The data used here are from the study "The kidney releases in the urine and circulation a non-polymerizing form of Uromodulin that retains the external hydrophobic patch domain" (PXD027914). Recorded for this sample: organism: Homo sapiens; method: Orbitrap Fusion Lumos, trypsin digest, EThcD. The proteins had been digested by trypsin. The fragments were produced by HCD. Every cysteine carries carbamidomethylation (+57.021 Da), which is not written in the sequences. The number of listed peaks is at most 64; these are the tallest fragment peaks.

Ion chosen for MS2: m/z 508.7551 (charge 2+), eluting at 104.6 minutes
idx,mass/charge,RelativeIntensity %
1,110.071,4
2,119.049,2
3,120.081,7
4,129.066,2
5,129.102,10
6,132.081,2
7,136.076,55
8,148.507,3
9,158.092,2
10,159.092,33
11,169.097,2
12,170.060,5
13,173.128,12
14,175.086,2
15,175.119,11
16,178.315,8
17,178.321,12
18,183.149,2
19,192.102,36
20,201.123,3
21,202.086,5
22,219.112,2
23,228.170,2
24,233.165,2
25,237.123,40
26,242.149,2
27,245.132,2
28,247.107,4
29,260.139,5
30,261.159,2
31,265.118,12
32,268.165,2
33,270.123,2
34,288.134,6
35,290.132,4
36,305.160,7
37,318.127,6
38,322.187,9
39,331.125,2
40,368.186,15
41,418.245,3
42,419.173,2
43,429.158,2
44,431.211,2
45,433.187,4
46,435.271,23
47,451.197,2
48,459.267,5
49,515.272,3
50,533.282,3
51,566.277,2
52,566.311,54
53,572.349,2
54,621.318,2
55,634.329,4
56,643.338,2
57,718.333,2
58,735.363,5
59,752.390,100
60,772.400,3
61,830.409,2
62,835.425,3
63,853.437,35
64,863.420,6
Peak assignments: y1 = 175.119, y2 = 322.187, y3 = 435.271, y4 = 566.311, y5 = 752.390, y6 = 853.437, b2 = 265.118, b3 = 451.197, y1-NH3 = 158.092, y2-NH3 = 305.160, y3-NH3 = 418.245, y5-NH3 = 735.363, y5-NH3++ = 368.186, y6-H2O = 835.425, b2-H2O = 247.107, b3-H2O = 433.187, a2 = 237.123, internal-IF-CO = 233.165, internal-MI = 245.132, internal-TW-CO = 260.139, internal-IF = 261.159, internal-TW-H2O = 270.123, internal-TW = 288.134, internal-WM-CO = 290.132, internal-WM = 318.127, internal-TWM = 419.173, internal-WMI = 431.211, F immonium = 120.081, Y immonium = 136.076, W immonium = 159.092
Peptide matches:
- YTWMIFR	possible
- YTWMLFR	possible
Mass alone cannot separate the I and L versions.
Observed mass: 1015.496 Da